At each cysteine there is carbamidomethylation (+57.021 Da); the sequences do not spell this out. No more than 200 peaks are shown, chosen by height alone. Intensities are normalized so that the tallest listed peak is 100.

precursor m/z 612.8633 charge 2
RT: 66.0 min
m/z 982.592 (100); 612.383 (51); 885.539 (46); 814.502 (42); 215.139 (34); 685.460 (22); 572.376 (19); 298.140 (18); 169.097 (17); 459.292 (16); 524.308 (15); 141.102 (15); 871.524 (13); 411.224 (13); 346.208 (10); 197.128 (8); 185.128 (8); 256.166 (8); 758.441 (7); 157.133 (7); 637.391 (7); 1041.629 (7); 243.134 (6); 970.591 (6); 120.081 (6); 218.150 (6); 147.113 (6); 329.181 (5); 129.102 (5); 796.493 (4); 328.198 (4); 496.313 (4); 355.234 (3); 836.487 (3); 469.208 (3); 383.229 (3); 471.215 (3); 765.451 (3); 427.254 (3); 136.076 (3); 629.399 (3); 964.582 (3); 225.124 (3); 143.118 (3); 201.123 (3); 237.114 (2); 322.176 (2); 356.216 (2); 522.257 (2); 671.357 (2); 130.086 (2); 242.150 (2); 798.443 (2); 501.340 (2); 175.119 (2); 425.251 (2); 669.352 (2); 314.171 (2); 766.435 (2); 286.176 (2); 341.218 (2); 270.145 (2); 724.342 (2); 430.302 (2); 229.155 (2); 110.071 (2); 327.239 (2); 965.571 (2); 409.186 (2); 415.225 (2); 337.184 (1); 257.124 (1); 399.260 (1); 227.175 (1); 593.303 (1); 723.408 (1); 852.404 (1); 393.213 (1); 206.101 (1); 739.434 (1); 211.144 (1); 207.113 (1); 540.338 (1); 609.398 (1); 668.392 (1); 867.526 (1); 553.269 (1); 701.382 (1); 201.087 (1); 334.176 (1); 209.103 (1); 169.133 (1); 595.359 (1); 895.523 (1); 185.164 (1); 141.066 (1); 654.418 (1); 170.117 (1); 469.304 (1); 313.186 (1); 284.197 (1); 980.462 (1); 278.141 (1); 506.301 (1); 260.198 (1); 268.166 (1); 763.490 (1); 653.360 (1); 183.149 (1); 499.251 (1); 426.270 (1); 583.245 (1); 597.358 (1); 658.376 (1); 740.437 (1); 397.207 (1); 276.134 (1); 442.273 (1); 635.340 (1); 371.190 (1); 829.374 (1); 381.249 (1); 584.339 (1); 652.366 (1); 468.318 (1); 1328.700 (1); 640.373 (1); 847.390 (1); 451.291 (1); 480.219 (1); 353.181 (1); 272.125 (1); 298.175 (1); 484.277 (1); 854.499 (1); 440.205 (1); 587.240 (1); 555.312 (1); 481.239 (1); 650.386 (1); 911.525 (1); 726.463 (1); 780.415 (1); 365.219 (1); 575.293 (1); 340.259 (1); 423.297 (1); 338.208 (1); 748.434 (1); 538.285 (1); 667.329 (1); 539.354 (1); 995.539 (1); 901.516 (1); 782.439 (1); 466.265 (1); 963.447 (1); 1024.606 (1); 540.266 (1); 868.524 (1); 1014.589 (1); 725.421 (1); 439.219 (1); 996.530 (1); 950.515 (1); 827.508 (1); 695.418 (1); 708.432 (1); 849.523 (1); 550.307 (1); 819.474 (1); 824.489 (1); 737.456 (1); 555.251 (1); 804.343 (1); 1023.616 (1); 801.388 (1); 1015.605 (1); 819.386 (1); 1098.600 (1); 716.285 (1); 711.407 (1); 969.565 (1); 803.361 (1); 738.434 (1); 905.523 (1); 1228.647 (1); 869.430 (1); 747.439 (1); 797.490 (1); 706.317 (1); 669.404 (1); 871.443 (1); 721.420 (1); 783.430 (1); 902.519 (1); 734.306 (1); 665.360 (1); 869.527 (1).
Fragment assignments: 129.102 [y1-H2O], 130.086 [y1-NH3], 141.102 [int PA-CO], 147.113 [y1], 169.097 [int PA], 183.149 [int LP-CO], 201.087 [int AE], 201.123 [y2-NH3], 211.144 [int LP], 215.139 [a2], 218.150 [y2], 225.124 [b2-H2O], 227.175 [int LL], 242.150 [int IQ], 243.134 [b2], 298.140 [int PAE], 313.186 [int IQA], 314.171 [int AEL], 322.176 [b3-H2O], 328.198 [y3-H2O], 329.181 [y3-NH3], 338.208 [int ELL-H2O], 340.259 [int LLI], 346.208 [y3], 356.216 [int ELL], 383.229 [a4], 393.213 [b4-H2O], 411.224 [b4], 426.270 [int LIQA], 427.254 [int AELL], 459.292 [y4], 469.304 [int ELLI], 522.257 [b5-H2O], 524.308 [int PAELL], 540.266 [b5], 572.376 [y5], 635.340 [b6-H2O], 637.391 [int PAELLI], 685.460 [y6], 738.434 [a7], 766.435 [b7], 796.493 [y7-H2O], 797.490 [y7-H2O isotope], 814.502 [y7], 867.526 [y8-H2O], 868.524 [y8-H2O isotope], 869.527 [y8-H2O 2nd isotope], 885.539 [y8], 964.582 [y9-H2O], 965.571 [y9-NH3], 982.592 [y9]
Proposed sequence: ELPAELLIQAK (99%)
Molecular formula: C56H97N13O17
Error: -0.4 ppm
Intensity explained: 64%
Bonds covered: 9 of 10
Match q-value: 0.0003
Residues whose order the peaks leave open: E1-L2
Probable co-eluting peptide: ALAVLEQAGLIK, charge 2, m/z 613.38; its peaks: 185.128 [b2], 256.166 [b3], 260.198 [y2], 355.234 [b4], 430.302 [y4], 468.318 [b5], 501.340 [y5], 597.358 [b6], 629.399 [y6], 725.421 [b7], 758.441 [y7], 871.524 [y8], 970.591 [y9], 1041.629 [y10]

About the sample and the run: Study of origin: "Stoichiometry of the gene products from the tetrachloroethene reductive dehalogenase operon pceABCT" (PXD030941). Proteolytic enzyme: trypsin. Source instrument: Orbitrap Exploris 480.